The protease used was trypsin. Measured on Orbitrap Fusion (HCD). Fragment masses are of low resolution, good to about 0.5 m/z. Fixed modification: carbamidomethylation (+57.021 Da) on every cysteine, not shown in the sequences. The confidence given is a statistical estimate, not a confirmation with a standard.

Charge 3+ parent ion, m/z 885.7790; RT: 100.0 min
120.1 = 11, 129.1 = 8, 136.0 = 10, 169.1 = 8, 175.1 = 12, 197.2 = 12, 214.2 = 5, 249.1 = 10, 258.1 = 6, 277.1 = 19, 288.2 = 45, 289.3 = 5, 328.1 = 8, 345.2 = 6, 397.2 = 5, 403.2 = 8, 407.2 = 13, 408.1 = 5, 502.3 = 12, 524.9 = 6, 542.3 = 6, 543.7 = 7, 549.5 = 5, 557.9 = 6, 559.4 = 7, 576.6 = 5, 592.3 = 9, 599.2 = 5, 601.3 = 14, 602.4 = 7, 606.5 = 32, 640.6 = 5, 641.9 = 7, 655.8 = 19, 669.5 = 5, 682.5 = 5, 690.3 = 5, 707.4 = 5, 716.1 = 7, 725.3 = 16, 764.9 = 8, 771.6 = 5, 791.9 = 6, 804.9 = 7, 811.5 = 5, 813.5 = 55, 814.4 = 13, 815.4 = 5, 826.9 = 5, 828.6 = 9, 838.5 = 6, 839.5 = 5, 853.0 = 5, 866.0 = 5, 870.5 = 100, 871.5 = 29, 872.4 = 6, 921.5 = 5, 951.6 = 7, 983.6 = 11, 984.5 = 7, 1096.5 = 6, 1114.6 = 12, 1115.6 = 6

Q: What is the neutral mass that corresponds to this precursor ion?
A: Using (m/z − 1.00728) × 3, the mass is 2654.315 Da.

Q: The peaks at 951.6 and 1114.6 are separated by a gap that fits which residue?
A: A residue mass of 163.1, that of tyrosine (Y), matches the observed gap of 163.0.

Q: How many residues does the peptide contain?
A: Its length is 25 residues.

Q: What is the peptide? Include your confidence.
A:
  FEIGGKGFDYPVMSGSIGPDVVDIR (confidence 99%)

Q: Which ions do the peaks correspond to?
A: F immonium 120.1; Y immonium 136.0; y1 175.1; a2 249.1; b2 277.1; y2 288.2; b7++ 345.2; y3 403.2; y7++ 407.2; y4 502.3; b10++ 557.9; y5 601.3; y5 iso1 602.4; b11++ 606.5; b12++ 655.8; b14++ 764.9; y15++ 771.6; y7 813.5; y7 iso1 814.4; y16++ 853.0; y8 870.5; y8 iso1 871.5; b9 951.6; y9 983.6; y9 iso1 984.5; b10 1114.6; b10 iso1 1115.6

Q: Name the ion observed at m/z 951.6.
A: At m/z 951.6: b9, corresponding to the first 9 residues (FEIGGKGFD), charge 1+.